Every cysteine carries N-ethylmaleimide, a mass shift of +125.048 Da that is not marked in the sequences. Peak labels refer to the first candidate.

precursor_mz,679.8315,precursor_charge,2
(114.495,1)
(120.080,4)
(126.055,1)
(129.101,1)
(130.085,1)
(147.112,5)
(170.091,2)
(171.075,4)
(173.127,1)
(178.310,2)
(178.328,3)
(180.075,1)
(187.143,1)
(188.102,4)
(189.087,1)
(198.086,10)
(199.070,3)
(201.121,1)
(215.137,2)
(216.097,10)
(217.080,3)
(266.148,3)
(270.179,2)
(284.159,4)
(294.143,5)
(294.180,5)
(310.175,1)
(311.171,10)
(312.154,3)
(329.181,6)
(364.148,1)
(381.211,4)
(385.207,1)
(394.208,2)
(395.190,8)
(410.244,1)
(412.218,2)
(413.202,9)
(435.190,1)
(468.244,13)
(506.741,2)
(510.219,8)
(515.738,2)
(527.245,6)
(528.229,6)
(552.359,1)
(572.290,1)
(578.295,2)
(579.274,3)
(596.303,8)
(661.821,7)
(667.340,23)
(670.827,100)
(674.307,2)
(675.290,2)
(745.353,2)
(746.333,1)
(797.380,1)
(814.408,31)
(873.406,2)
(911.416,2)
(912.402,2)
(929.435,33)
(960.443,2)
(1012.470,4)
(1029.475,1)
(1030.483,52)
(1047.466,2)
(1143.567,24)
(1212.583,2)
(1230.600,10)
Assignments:
imm F	120.080
y1-18	129.101
y1-17	130.085
y1	147.112
int. SI-28	173.127
int. IT-28	187.143
a2	188.102
int. TD-28	189.087
b2-18	198.086
b2-17	199.070
int. SI	201.121
int. IT	215.137
b2	216.097
int. TD	217.080
y2	294.180
b3-18	311.171
b3-17	312.154
b3	329.181
int. TDF	364.148
y3	381.211
b4-18	412.218
b4-17	413.202
y4	468.244
y9-18^2	506.741
b5-18	527.245
b5-17	528.229
y10^2	572.290
y5-18	578.295
y5-17	579.274
y5	596.303
y6	667.340
prec-18^2	670.827
b6-18	674.307
b6-17	675.290
b7-18	745.353
b7-17	746.333
y7-17	797.380
y7	814.408
b8-18	873.406
y8-18	911.416
y8-17	912.402
y8	929.435
b9-18	960.443
y9-18	1012.470
y9	1030.483
b10-18	1047.466
y10	1143.567
y11-18	1212.583
y11	1230.600
ID: QSITDFAQSSFK
Reliability: firm
Modified residues: none
Elemental formula: C60H91N15O21
Monoisotopic mass: 1357.6514 Da
Mass error: -2.2 ppm
Bonds covered: 11 of 11
Stretches of unproven order: none

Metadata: Species in the dataset: Yarrowia lipolytica and Rhodotorula toruloides. Protease: trypsin. Ion dissociation was performed by HCD.